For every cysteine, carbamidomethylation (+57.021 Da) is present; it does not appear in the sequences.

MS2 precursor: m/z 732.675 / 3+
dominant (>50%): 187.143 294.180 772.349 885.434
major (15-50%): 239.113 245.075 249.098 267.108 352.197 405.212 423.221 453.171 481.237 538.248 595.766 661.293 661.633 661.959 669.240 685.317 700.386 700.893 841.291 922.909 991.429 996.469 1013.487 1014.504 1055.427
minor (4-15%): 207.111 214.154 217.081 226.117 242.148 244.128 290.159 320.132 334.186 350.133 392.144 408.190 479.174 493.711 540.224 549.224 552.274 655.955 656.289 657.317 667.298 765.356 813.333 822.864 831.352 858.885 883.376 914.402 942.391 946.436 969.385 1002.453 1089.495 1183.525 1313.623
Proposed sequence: TIHEADTDGDKQISFDEFK
Certainty: very strong, 99%
Modifications: none
Molecular formula: C95H142N24O36
Bond coverage: 14 of 18
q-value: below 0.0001
Protein's organism: Mytilus edulis
Measured neutral mass: 2195.003 Da
Order not fixed by the main ion series: T1-I2, T7-D8, G9-D10, F18-K19
Explained peaks: 187.143 a2, 214.154 int. QI-CO, 217.081 int. DT, 239.113 int. HE-CO, 242.148 int. QI, 244.128 int. DK, 245.075 int. DE, 249.098 int. HE-H2O, 267.108 int. HE, 294.180 y2, 334.186 b3-H2O, 350.133 int. SFD, 352.197 b3, 392.144 int. FDE, 405.212 y3-H2O, 423.221 y3, 453.171 int. HEAD, 479.174 int. SFDE, 481.237 b4, 538.248 y4, 552.274 b5, 656.289 b12^2, 657.317 y11^2, 661.293 y17^3, 661.633 y17^3 isotope, 667.298 b6, 685.317 y5, 765.356 y13^2, 772.349 y6, 822.864 y14^2, 883.376 b8, 885.434 y7, 914.402 y16-NH3^2, 922.909 y16^2, 991.429 y17^2, 996.469 y8-NH3, 1013.487 y8, 1055.427 b10, 1183.525 b11, 1313.623 y11

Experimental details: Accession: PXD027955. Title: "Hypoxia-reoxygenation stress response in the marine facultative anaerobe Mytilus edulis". This one is from Mytilus edulis. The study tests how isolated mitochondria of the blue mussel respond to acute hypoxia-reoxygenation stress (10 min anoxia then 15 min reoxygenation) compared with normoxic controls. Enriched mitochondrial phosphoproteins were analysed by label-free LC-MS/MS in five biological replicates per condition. Recorded for this sample: material: digestive gland mitochondria; extract: phosphoprotein enrichment; treatment: normoxic control. Digestion of the proteins employed trypsin. Data were collected on Q Exactive.